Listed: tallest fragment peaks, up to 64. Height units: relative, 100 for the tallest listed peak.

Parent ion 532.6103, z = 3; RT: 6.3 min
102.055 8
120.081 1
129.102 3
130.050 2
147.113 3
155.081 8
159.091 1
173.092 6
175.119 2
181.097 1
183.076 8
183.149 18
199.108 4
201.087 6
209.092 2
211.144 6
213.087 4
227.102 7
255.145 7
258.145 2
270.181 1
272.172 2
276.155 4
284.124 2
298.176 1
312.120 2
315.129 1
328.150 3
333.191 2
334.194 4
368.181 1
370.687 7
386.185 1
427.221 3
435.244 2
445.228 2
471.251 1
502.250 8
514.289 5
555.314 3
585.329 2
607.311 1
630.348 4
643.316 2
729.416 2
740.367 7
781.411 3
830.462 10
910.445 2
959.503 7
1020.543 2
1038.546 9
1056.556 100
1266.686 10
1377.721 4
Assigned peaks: y1 = 147.113 | y2 = 276.155 | y4 = 502.250 | y5 = 630.348 | y6 = 729.416 | y7 = 830.462 | y8 = 959.503 | y9 = 1056.556 | y10++ = 585.329 | y11 = 1266.686 | b2 = 201.087 | y1-H2O = 129.102 | y2-H2O = 258.145 | y8-H2O++ = 471.251 | y9-H2O = 1038.546 | y12-H2O = 1377.721 | b2-H2O = 183.076 | b3-H2O = 312.120 | a1 = 102.055 | a2 = 173.092 | internal PI-CO = 183.149 | internal EP-CO = 199.108 | internal EP-H2O = 209.092 | internal PI = 211.144 | internal EP = 227.102 | internal PET = 328.150 | internal PETV = 427.221 | internal PETVK = 555.314
Possible sequences:
1. EAEPIPETVKPEEK	99%
PTMs: none | Calculated monoisotopic mass: 1594.8090 Da | Precursor error: +0.0 ppm | Matched intensity: 75% | Bonds covered: 11 of 13 | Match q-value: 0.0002 | Residues whose order the peaks leave open: E1-A2, P11-E12

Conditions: Sample details: material: cells. Protein digestion was performed with trypsin. The data come from Orbitrap Fusion Lumos.